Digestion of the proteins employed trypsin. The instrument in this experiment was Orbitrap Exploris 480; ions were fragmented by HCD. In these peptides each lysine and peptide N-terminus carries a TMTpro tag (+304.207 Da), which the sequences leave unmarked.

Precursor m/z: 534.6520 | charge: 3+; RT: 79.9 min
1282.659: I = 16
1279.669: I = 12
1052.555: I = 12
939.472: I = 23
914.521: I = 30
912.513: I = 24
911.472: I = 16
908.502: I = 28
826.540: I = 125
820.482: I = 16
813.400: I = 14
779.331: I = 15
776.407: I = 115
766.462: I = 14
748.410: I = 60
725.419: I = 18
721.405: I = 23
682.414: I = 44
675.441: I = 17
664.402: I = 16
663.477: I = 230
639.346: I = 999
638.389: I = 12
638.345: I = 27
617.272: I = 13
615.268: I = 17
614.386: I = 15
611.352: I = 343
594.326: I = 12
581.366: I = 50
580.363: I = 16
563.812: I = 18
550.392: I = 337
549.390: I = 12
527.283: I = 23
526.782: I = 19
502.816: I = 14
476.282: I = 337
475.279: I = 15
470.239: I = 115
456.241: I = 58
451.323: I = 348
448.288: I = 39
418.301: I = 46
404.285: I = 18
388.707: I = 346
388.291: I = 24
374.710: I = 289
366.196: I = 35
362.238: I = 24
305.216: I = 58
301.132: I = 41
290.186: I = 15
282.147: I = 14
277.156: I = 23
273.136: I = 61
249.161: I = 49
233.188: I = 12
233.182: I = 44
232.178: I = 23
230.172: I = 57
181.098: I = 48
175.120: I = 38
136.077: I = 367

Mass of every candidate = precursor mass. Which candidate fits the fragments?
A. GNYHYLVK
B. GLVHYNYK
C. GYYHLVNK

Candidate A.

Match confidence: very high, 99%
Fragment assignments:
639.346  b3+
136.077  immonium Y
451.323  y1+
388.707  b4++
611.352  a3+
476.282  b2+
550.392  y2+
663.477  y3+
826.540  y4+
470.239  b5++
776.407  b4+
273.136  int YH-CO
748.410  a4+
305.216  cleaved tag
249.161  int YL-CO
301.132  int YH
448.288  a2+
362.238  b1+
939.472  b5+
527.283  b6++ isotope
277.156  int YL
526.782  b6++
911.472  a5+
1052.555  b6+